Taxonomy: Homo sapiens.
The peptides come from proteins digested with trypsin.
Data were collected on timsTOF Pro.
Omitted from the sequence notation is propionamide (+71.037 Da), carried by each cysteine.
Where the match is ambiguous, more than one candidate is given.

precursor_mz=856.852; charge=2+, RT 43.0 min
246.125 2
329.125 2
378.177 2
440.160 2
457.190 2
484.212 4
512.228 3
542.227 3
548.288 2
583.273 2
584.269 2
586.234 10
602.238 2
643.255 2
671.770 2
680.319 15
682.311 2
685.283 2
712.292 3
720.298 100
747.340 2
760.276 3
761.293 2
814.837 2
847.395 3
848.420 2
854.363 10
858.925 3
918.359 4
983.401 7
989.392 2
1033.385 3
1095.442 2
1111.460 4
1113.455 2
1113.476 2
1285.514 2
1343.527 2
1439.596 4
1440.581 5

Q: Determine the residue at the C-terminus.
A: It is arginine (R).

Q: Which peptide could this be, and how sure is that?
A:
#1 SWPGCQECPACYR	almost certain, 99%

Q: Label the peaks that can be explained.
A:
- y3, 512.228
- y4, 583.273
- y5, 680.319
- y6, 854.363
- y7, 983.401
- y8, 1111.460
- y9, 1285.514
- y9^2, 643.255
- y10^2, 671.770
- y11, 1439.596
- y11^2, 720.298
- b5, 602.238
- b8, 1033.385
- b6-18, 712.292
- a2, 246.125
- internal PGC, 329.125
- internal PGCQ, 457.190
- internal PGCQEC, 760.276